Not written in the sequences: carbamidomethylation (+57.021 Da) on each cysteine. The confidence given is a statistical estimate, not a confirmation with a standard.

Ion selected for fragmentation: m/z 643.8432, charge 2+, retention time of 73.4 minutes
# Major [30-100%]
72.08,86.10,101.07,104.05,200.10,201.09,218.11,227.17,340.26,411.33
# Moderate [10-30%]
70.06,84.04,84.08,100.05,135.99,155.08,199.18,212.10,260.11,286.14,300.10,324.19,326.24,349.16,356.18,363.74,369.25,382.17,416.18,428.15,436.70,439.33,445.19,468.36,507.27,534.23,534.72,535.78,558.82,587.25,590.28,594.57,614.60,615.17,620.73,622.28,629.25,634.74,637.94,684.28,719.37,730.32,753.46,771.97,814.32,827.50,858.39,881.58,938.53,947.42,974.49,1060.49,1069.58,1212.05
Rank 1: LLLVGDAAGQMQA
How sure: very high
Elemental formula: C55H95N15O18S
Calculated mass: 1285.6700 Da
Mass error: +1.4 ppm
Explained intensity: 57%
Cleavages seen: 6 of 12
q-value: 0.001
Protein match: Flavin-dependent dehydrogenase (ydiS, I3R859)
Residues: 307-319
Peak annotations: 72.08 immonium V, 86.10 immonium L/I, 101.07 immonium Q, 104.05 immonium M, 199.18 a2, 200.10 y2-H2O, 201.09 y2-NH3, 218.11 y2, 227.17 b2, 260.11 int. QM, 326.24 int. LLV, 340.26 b3, 349.16 y3, 411.33 a4, 439.33 b4, 445.19 int. GQMQ, 534.23 y5, 753.46 b8, 938.53 b10, 947.42 y10, 1060.49 y11, 1069.58 b11

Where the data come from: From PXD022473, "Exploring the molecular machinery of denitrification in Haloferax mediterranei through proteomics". The sample comes from Haloferax mediterranei ATCC 33500. Experimental condition: strain: R-4 (ATCC 33500); material: membrane fraction (detergent micelles); genotype: wild type; treatment: anaerobic with 50 mM nitrate (denitrifying); time: 6 days anaerobic incubation; medium: 20% salt water with 0.5% yeast extract; extract: Triton X-100 solubilised membrane proteins; method: reversed-phase peptide LC, positive ESI QTOF, Auto MS/MS. Proteins were cut into peptides with trypsin. Frag. method: CID.